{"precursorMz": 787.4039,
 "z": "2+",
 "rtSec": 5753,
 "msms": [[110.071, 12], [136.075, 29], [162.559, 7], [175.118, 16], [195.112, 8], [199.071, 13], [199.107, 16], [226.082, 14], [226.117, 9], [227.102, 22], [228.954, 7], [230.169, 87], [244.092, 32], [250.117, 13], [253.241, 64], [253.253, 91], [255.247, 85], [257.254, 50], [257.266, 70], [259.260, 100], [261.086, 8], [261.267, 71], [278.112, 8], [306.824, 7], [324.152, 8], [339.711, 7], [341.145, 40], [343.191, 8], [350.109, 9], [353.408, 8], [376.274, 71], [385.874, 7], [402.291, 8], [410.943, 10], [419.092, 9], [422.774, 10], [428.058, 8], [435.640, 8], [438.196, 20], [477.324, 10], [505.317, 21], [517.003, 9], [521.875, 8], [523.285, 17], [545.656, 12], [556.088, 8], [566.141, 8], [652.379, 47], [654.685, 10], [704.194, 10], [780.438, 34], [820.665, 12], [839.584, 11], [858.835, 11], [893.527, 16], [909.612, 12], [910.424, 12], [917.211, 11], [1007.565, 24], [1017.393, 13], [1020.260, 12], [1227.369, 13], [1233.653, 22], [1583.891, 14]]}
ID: ENPPENIQFEK[TMT6plex]
Probability: 99%
Lower-ranked matches: n/a
Formula: C67[13C]4H109N16[15N]O23 | Monoisotopic mass: 1572.7987 Da | Mass error: -3.4 ppm | Intensity explained: 30% | Bond coverage: 9 of 10 | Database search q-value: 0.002 | Protein's organism: Mytilus galloprovincialis | Observed mass: 1572.793 Da
Annotation: 226.082 (b2-H2O), 230.169 (cleaved tag), 244.092 (b2), 324.152 (internal PPE), 341.145 (b3), 376.274 (y1), 438.196 (b4), 505.317 (y2), 652.379 (y3), 780.438 (y4), 893.527 (y5), 1007.565 (y6), 1233.653 (y8)

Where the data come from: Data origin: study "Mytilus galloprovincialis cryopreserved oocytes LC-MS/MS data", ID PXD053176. The specimen is from Mytilus galloprovincialis. The sample: material: oocytes; multiplexed conditions: seawater control, DMSO 1.5 M, ethylene glycol 1.5 M, each cryoprotectant with flash freezing or monitored slow freezing; fraction: 1. Proteins were digested with trypsin. Note that the instrument was LTQ Orbitrap Elite.